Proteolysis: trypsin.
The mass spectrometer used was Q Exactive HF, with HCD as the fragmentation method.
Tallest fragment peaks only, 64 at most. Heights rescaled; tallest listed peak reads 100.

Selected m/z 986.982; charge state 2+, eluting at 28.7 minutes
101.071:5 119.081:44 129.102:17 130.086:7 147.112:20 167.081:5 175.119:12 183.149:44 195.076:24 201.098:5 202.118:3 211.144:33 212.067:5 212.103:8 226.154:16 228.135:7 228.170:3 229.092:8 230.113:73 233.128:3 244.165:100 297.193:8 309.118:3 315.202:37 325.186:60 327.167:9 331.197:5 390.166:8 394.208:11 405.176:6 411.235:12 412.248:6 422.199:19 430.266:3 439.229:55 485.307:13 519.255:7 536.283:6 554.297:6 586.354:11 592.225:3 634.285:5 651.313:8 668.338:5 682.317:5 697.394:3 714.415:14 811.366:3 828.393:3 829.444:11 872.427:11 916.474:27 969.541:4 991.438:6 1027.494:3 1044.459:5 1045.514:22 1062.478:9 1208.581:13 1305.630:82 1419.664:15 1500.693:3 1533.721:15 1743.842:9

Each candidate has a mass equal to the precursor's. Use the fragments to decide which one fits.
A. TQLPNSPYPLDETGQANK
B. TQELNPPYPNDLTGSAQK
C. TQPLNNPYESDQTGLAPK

Answer: C
Count the b and y ions that match: 7 for A, 4 for B and 19 for C.

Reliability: 0.99
Labelled peaks: 101.07 -> Imm-Q | 129.10 -> y1-H2O | 130.09 -> y1-NH3 | 147.11 -> y1 | 183.15 -> PL-CO internal | 201.10 -> NN-CO internal | 202.12 -> a2 | 211.14 -> PL internal | 212.10 -> b2-H2O | 226.15 -> y2-H2O | 228.14 -> LN internal | 229.09 -> NN internal | 230.11 -> b2 | 244.17 -> y2 | 297.19 -> y3-H2O | 315.20 -> y3 | 325.19 -> PLN internal | 327.17 -> b3 | 390.17 -> PYE internal | 439.23 -> PLNN internal | 485.31 -> y5 | 536.28 -> b5-H2O | 554.30 -> b5 | 586.35 -> y6 | 592.23 -> PYESD internal | 651.31 -> b6-NH3 | 668.34 -> b6 | 697.39 -> y7-NH3 | 714.42 -> y7 | 829.44 -> y8 | 872.43 -> y16++ | 916.47 -> y9 | 1027.49 -> y10-H2O | 1045.51 -> y10 | 1208.58 -> y11 | 1305.63 -> y12 | 1419.66 -> y13 | 1533.72 -> y14 | 1743.84 -> y16